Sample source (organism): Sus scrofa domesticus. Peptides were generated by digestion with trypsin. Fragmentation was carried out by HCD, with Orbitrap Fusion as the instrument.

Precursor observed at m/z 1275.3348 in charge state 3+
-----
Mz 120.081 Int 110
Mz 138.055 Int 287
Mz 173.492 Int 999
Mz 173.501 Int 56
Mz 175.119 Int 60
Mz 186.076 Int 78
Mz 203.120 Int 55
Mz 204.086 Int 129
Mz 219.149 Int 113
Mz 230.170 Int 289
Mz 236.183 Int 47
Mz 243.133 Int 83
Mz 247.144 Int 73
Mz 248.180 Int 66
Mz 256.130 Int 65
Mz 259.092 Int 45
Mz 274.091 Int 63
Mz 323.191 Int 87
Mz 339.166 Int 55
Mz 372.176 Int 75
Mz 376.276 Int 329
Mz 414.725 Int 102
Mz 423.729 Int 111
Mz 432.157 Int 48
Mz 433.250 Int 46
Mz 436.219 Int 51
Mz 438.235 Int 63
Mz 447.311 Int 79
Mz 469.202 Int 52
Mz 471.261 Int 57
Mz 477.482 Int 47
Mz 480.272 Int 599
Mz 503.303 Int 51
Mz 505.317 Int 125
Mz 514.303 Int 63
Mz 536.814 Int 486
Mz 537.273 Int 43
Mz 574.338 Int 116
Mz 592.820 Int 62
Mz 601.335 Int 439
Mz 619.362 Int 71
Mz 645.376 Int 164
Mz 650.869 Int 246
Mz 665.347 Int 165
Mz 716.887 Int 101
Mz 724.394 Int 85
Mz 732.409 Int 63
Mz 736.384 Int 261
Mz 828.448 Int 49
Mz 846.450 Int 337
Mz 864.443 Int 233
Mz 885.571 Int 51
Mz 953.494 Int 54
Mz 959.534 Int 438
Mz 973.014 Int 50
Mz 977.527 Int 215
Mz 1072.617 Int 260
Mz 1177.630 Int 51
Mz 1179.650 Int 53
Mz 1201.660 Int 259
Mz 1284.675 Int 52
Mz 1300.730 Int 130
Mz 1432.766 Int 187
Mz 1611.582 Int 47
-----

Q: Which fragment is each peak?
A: y1 (376.276); y2 (505.317); y3 (665.347); y4 (736.384); y5 (864.443); y6 (977.527); y11 (1432.766); y11 2+ (716.887); b3 (503.303); b4 (574.338); b5 (645.376); b6 (732.409); b7 (846.450); b8 (959.534); b9 (1072.617); b10 (1201.660); b11 (1300.730); internal VF-CO (219.149); internal IE (243.133); internal VF (247.144); internal PGT (256.130); Imm-F (120.081); whole tag (230.170)

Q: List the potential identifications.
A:
* [TMT6plex]-TATAASNLIEVFVDGQSVMVEPGTTVLQAC[Carbamidomethyl]EK[TMT6plex], 99%

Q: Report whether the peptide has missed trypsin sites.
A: No missed cleavages.